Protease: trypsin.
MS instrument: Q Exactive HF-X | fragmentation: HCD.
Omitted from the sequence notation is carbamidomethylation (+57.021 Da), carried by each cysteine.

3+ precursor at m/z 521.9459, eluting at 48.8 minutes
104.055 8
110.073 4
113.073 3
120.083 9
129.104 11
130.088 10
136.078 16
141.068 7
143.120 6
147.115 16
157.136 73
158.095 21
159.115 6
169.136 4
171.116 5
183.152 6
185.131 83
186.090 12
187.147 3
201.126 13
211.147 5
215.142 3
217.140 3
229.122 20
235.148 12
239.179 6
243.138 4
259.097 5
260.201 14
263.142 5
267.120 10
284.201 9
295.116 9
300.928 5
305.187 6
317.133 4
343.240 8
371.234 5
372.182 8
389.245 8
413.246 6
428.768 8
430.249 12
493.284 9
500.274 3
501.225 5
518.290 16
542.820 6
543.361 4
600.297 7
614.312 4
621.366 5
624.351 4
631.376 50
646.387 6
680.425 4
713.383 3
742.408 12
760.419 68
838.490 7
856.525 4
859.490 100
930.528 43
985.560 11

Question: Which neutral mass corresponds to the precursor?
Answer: The calculation (m/z − 1.00728) × 3 returns 1562.816 Da.

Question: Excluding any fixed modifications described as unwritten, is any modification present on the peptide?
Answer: The answer is no.

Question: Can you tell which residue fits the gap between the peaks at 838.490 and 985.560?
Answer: Taking the difference yields 147.070, in agreement with phenylalanine (F), residue mass 147.068.

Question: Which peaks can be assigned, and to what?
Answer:
m/z 147.115: y1 +K
m/z 343.240: y3 +PV
m/z 543.361: y5 +SL
m/z 680.425: y6 +H
m/z 838.490: y8 +SA
m/z 985.560: y9 +F
m/z 493.284: y9++
m/z 542.820: y10++ +V
m/z 624.351: y11++ +Y
m/z 186.090: b2 +NA
m/z 317.133: b3 +M
m/z 129.104: y1-H2O
m/z 130.088: y1-NH3
m/z 158.095: a2
m/z 104.055: immonium M
m/z 110.073: immonium H
m/z 120.083: immonium F
m/z 136.078: immonium Y

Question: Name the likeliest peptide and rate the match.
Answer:
1. NAMYVFSAHSLPVK: 99%
Likely interfering peptide: LAVEIEELK (2+, m/z 522.31): b2 185.131, y2 260.201, b3 284.201, y3 389.245, b4 413.246, y4 518.290, y5 631.376, y6 760.419, y7 859.490, y8 930.528